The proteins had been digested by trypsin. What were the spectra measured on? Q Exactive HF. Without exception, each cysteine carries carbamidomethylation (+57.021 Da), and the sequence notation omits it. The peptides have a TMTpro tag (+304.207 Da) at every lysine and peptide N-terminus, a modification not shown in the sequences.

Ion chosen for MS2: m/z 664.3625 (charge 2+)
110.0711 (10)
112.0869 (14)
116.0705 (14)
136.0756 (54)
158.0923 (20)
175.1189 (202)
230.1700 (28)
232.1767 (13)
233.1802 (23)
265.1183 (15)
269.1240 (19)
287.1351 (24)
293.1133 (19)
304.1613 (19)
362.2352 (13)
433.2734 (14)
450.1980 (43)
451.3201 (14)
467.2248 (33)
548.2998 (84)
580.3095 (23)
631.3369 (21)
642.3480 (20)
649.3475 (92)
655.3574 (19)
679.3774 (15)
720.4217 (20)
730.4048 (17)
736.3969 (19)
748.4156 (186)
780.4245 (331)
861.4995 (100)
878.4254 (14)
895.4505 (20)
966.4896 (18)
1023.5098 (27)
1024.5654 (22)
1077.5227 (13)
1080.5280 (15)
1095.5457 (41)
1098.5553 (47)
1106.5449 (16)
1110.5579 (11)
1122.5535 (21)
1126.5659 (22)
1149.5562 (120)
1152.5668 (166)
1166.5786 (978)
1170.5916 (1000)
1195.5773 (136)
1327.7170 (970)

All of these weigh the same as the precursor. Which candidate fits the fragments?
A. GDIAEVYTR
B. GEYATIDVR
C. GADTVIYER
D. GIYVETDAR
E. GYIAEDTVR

GADTVIYER, choice C.

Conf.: high
Fragment annotation: Imm-R-NH3 (112.0869), Imm-Y (136.0756), y1-NH3 (158.0923), y1 (175.1189), y2-NH3 (287.1351), y2 (304.1613), b1 (362.2352), b2 (433.2734), y3-NH3 (450.1980), y3 (467.2248), b3 (548.2998), y4 (580.3095), b4-H2O (631.3369), b4 (649.3475), precursor-H2O++ (655.3574), y5 (679.3774), a5 (720.4217), b5-H2O (730.4048), b5 (748.4156), y6 (780.4245), b6 (861.4995), y7-NH3 (878.4254), y7 (895.4505), y8 (966.4896), b7 (1024.5654), precursor (1327.7170)